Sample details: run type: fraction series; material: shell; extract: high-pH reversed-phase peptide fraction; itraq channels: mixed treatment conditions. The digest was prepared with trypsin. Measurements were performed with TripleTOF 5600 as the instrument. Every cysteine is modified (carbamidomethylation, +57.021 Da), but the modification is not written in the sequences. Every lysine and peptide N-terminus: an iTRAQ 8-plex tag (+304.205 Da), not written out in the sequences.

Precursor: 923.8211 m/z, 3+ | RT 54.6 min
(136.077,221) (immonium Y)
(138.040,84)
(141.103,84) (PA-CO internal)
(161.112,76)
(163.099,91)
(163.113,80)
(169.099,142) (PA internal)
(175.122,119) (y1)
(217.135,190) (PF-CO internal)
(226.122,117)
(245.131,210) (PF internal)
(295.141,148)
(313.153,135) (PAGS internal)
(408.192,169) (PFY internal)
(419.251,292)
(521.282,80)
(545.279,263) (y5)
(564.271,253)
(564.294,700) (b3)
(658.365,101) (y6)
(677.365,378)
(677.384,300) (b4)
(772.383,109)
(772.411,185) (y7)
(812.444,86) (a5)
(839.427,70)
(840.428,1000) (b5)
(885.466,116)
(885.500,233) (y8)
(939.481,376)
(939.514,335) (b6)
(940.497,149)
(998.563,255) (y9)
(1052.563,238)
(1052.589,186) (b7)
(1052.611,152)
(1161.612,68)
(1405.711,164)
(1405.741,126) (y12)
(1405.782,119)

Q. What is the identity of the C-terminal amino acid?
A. Arginine, symbol R.

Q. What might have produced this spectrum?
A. SGDIYVIPAGSPFYLLNIGQGQR, probability 99%

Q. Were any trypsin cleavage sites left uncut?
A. No site was missed.

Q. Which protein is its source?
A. Cupin type-1 domain-containing protein (Ahy_A03g016839, A0A445E4H2), residues 139 to 161.

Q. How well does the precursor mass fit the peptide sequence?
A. Expected m/z 923.8341; deviation -14.1 ppm.

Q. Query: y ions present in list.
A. y1, y5, y6, y7, y8, y9 and y12.